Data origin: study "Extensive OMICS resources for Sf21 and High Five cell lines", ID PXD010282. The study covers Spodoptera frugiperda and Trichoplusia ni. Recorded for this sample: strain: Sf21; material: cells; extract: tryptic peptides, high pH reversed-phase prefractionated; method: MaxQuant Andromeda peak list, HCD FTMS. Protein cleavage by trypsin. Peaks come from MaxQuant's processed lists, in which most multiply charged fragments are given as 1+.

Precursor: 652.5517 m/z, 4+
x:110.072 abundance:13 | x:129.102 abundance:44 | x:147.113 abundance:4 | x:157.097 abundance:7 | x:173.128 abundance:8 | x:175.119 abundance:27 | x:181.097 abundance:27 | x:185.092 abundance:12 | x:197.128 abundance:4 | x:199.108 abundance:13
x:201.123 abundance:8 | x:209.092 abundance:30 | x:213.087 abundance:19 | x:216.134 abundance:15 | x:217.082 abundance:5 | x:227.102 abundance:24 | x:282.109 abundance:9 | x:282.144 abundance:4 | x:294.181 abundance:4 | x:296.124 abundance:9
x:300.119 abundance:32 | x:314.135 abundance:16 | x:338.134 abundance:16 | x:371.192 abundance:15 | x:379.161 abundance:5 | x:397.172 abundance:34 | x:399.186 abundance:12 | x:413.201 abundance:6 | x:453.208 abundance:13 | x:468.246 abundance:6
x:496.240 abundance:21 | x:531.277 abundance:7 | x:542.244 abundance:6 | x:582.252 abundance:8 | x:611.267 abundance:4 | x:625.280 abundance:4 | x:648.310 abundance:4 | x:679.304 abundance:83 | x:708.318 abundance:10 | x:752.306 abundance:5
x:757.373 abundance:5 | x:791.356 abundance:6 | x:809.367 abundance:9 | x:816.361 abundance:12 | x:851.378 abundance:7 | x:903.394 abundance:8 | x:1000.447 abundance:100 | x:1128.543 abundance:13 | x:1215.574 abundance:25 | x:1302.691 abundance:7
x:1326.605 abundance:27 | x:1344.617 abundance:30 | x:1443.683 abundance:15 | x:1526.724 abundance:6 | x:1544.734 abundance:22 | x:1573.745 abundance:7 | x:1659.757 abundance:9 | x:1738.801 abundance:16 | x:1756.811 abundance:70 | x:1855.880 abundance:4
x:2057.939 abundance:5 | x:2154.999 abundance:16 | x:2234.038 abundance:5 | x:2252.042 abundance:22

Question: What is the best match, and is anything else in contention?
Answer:
1. EPEPPSDVPDTVESKPSHPEYDR [0.99]

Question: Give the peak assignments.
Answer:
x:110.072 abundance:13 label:imm. H | x:129.102 abundance:44 label:unknown | x:147.113 abundance:4 label:unknown | x:157.097 abundance:7 label:internal PS-CO | x:173.128 abundance:8 label:internal TV-CO | x:175.119 abundance:27 label:y1 | x:181.097 abundance:27 label:unknown | x:185.092 abundance:12 label:internal PS | x:197.128 abundance:4 label:internal VP | x:199.108 abundance:13 label:a2
x:201.123 abundance:8 label:internal TV | x:209.092 abundance:30 label:b2-H2O | x:213.087 abundance:19 label:internal PD | x:216.134 abundance:15 label:internal SK | x:217.082 abundance:5 label:internal DT | x:227.102 abundance:24 label:b2 | x:282.109 abundance:9 label:internal PSD-H2O | x:282.144 abundance:4 label:internal PPS | x:294.181 abundance:4 label:unknown | x:296.124 abundance:9 label:internal PDT-H2O
x:300.119 abundance:32 label:internal PSD | x:314.135 abundance:16 label:internal PDT | x:338.134 abundance:16 label:b3-H2O | x:371.192 abundance:15 label:unknown | x:379.161 abundance:5 label:unknown | x:397.172 abundance:34 label:internal PPSD | x:399.186 abundance:12 label:internal PSDV | x:413.201 abundance:6 label:internal VPDT | x:453.208 abundance:13 label:y3 | x:468.246 abundance:6 label:unknown
x:496.240 abundance:21 label:internal PPSDV | x:531.277 abundance:7 label:unknown | x:542.244 abundance:6 label:internal PDTVE | x:582.252 abundance:8 label:y4 | x:611.267 abundance:4 label:internal PSDVPD | x:625.280 abundance:4 label:unknown | x:648.310 abundance:4 label:unknown | x:679.304 abundance:83 label:y5 | x:708.318 abundance:10 label:unknown | x:752.306 abundance:5 label:b7
x:757.373 abundance:5 label:unknown | x:791.356 abundance:6 label:unknown | x:809.367 abundance:9 label:unknown | x:816.361 abundance:12 label:y6 | x:851.378 abundance:7 label:b8 | x:903.394 abundance:8 label:y7 | x:1000.447 abundance:100 label:y8 | x:1128.543 abundance:13 label:y9 | x:1215.574 abundance:25 label:y10 | x:1302.691 abundance:7 label:unknown
x:1326.605 abundance:27 label:y11-H2O | x:1344.617 abundance:30 label:y11 | x:1443.683 abundance:15 label:y12 | x:1526.724 abundance:6 label:y13-H2O | x:1544.734 abundance:22 label:y13 | x:1573.745 abundance:7 label:unknown | x:1659.757 abundance:9 label:y14 | x:1738.801 abundance:16 label:y15-H2O | x:1756.811 abundance:70 label:y15 | x:1855.880 abundance:4 label:y16
x:2057.939 abundance:5 label:y18 | x:2154.999 abundance:16 label:b20 | x:2234.038 abundance:5 label:y20-H2O | x:2252.042 abundance:22 label:y20

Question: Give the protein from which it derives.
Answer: SFRICE_009171 (SFRICE_009171, A0A2H1WFR9, Spodoptera frugiperda), residues 120 to 142 (shared; other genes: 1).